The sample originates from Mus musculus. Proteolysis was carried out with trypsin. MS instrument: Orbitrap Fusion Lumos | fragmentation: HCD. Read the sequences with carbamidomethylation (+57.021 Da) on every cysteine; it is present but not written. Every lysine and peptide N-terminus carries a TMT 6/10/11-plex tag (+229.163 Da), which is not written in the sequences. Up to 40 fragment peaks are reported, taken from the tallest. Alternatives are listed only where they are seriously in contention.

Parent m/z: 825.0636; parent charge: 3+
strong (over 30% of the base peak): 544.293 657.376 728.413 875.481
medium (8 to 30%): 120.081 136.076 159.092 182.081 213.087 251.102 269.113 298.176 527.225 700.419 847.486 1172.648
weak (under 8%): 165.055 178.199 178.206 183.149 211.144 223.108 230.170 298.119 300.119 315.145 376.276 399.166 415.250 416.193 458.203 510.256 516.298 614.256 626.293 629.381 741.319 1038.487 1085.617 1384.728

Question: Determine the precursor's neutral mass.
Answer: Taking the proton mass 1.00728 off the m/z and then multiplying by 3 gives 2472.169 Da.

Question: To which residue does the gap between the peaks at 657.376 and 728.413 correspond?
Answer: That is a gap of 71.037, so it matches alanine (A) (residue mass 71.037).

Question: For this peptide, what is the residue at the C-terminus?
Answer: Y (tyrosine).

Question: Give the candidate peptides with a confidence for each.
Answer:
1) GQELAFPLSPDWQVDYESY	0.99

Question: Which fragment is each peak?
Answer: 728.413 b(5) | 875.481 b(6) | 657.376 b(4) | 544.293 b(3) | 136.076 imm. Y | 120.081 imm. F | 182.081 y(1) | 847.486 a(6) | 527.225 int. PDWQ | 269.113 y(2) | 251.102 y(2)-H2O | 159.092 imm. W | 700.419 a(5) | 213.087 int. PD | 298.176 int. PLS | 1172.648 b(9) | 1085.617 b(8) | 399.166 int. PDW | 629.381 a(4) | 315.145 int. WQ | 183.149 int. PL-CO | 741.319 int. PDWQVD | 516.298 a(3) | 415.250 b(2) | 211.144 int. PL | 300.119 int. SPD | 626.293 int. PDWQV | 230.170 tag ion | 1384.728 b(11) | 510.256 int. PLSPD

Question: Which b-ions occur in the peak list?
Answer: b2, b3, b4, b5, b6, b8, b9 and b11.

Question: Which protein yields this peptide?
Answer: Elongation factor 1-gamma (Eef1g, Q9D8N0), residues 379 to 397.